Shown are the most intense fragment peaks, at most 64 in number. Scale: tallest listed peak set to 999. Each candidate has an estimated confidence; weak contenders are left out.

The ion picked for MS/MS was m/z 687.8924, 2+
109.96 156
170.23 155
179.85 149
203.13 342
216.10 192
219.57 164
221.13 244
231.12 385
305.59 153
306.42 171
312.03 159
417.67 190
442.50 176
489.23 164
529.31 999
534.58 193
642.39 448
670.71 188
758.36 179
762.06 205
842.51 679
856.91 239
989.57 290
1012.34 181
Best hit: VANTFTVIPISGR - 0.90
Molecular formula: C62H103N17O18; Error: +2.6 ppm; Matched intensity: 38%; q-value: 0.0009
Identified fragments: y5 = 529.31; y6 = 642.39; y8 = 842.51; y9 = 989.57

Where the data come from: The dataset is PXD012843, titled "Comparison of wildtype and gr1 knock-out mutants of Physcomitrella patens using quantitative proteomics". Source species: Physcomitrium patens. The peptides come from proteins digested with trypsin. Mass spectrometer Q Exactive, fragmentation HCD.